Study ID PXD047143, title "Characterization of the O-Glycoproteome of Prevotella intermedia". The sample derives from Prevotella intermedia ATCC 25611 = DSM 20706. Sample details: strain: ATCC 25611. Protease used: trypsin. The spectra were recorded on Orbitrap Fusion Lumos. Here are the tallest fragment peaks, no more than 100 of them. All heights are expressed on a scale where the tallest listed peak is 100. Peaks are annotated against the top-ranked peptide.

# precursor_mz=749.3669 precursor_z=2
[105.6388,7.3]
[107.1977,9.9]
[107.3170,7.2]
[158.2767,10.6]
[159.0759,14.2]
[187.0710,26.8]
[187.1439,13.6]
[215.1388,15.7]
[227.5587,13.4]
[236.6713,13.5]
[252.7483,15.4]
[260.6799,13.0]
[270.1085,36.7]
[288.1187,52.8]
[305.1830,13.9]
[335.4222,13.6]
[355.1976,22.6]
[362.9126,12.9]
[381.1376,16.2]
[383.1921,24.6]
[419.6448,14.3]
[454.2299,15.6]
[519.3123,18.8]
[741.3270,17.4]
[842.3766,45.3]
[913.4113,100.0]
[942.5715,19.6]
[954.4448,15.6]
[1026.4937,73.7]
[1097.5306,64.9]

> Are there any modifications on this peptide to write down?
Yes: cysteinylation on C9.

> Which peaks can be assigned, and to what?
mz,ion
305.1830,y3
519.3123,y5
741.3270,y6
842.3766,y7
913.4113,y8
1026.4937,y9
1097.5306,y10
187.0710,b2
288.1187,b3
270.1085,b3-H2O
383.1921,b4-H2O
454.2299,b5-H2O
159.0759,a2
187.1439,int TL-CO
215.1388,int TL

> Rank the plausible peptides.
GETLALATC[Cysteinyl]TLGTK
How sure: 90%

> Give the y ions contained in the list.
y3, y5, y6, y7, y8, y9 and y10.